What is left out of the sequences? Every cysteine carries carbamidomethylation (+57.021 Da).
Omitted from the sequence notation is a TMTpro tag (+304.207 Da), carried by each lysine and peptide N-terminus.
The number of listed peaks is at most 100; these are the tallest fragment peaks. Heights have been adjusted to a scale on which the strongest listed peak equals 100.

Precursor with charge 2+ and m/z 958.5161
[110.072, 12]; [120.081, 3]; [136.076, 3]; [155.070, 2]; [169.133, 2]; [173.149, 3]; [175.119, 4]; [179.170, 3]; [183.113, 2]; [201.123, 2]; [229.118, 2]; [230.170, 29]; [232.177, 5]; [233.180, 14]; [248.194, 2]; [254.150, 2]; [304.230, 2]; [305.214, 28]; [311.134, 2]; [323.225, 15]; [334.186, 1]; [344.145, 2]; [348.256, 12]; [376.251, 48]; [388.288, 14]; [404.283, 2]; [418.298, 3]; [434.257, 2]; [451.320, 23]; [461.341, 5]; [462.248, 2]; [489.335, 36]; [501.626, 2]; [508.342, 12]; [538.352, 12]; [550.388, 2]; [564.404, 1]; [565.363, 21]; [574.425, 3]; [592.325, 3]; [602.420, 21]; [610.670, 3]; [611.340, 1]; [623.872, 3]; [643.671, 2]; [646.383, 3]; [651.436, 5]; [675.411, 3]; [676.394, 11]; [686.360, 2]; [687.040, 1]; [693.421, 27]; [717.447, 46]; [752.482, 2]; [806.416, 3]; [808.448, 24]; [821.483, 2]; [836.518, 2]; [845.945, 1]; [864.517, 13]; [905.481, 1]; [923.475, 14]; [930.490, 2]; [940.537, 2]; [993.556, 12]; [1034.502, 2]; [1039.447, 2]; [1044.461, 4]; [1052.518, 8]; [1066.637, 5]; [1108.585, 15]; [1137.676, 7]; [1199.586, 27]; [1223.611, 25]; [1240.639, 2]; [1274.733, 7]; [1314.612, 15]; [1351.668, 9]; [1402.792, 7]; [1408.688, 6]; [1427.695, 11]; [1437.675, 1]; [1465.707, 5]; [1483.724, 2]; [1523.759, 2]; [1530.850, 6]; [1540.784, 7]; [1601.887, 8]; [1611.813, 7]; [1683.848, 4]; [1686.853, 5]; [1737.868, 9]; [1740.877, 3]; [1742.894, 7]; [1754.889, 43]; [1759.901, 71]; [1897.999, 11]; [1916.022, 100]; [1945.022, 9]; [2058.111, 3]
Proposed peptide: ALLDFEDDQGGK
Certainty: very strong
Lower-ranked matches: none in contention
Molecular formula: C72[13C]14H136N16[15N]4O28 | Monoisotopic mass: 1915.0184 Da | Intensity explained: 60% | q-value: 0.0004 | Source protein: Major vault protein (MVP, A0A9F2NVN6) | Residues: 124-135 | Measured neutral mass: 1915.018 Da
Identified fragments: 451.320 -> y1; 508.342 -> y2; 565.363 -> y3; 693.421 -> y4; 808.448 -> y5; 923.475 -> y6; 1052.518 -> y7; 1199.586 -> y8; 1314.612 -> y9; 1427.695 -> y10; 1540.784 -> y11; 376.251 -> b1; 489.335 -> b2; 602.420 -> b3; 717.447 -> b4; 864.517 -> b5; 993.556 -> b6; 1108.585 -> b7; 1223.611 -> b8; 1351.668 -> b9; 1408.688 -> b10; 1465.707 -> b11; 675.411 -> y4-H2O; 676.394 -> y4-NH3; 1034.502 -> y7-H2O; 1523.759 -> y11-NH3; 348.256 -> a1; 461.341 -> a2; 574.425 -> a3; 836.518 -> a5; 1916.022 -> precursor; 201.123 -> int. LD-CO; 229.118 -> int. LD; 120.081 -> imm. F; 305.214 -> whole tag

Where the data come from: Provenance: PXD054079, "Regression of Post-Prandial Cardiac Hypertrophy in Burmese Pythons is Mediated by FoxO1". The specimen is from Python bivittatus. Experimental condition: material: heart ventricle tissue; mixed: pooled feeding timepoints (TMT multiplex). The peptides come from proteins digested with trypsin. The measurements were made on Q Exactive HF-X. Processing: isotope clusters collapsed and converted to charge 1; other peaks left as measured.